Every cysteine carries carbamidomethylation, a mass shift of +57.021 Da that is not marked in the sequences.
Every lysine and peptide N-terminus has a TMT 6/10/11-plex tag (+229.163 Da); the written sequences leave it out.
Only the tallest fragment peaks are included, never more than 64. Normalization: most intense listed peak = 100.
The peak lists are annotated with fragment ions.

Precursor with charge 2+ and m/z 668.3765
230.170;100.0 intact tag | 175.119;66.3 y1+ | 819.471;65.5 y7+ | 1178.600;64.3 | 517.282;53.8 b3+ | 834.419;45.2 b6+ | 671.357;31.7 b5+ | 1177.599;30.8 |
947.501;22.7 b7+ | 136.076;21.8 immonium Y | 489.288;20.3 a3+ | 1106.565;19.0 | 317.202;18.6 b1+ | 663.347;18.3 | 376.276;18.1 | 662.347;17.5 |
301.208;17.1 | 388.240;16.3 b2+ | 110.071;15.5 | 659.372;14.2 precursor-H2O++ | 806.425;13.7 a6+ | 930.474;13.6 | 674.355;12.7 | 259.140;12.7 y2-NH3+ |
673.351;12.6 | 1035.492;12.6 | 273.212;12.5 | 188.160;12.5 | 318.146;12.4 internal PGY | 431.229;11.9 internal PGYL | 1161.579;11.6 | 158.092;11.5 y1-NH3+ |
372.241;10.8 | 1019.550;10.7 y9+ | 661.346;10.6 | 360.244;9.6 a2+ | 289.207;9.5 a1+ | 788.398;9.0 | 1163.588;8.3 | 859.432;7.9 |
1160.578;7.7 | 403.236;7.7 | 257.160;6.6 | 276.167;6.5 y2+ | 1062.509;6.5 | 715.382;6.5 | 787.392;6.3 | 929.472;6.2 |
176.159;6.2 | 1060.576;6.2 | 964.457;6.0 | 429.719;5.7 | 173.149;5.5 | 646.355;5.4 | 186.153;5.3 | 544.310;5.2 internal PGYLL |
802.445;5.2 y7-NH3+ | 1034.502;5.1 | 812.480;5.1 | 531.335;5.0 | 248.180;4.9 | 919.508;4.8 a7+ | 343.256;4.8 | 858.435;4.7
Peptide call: SAEPGYLLTR, 0.99
PTMs: only the fixed ones; Bonds covered: 8 of 9; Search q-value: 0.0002; Measured neutral mass: 1334.738 Da; Residues the ladder does not order: P4-G5

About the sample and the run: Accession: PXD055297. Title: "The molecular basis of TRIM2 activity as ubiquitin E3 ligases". Species listed for the study: Homo sapiens and Mus musculus. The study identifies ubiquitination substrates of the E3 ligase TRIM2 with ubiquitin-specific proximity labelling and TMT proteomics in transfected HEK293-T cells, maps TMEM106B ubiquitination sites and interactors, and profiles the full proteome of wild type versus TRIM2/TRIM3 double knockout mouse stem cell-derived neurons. Experimental condition: method: TMT isobaric labelling, high pH reversed-phase fractionation, nanoLC-MS/MS DDA; fraction: fraction 10. Proteins were subjected to digestion with trypsin. The peptide ions were fragmented by HCD.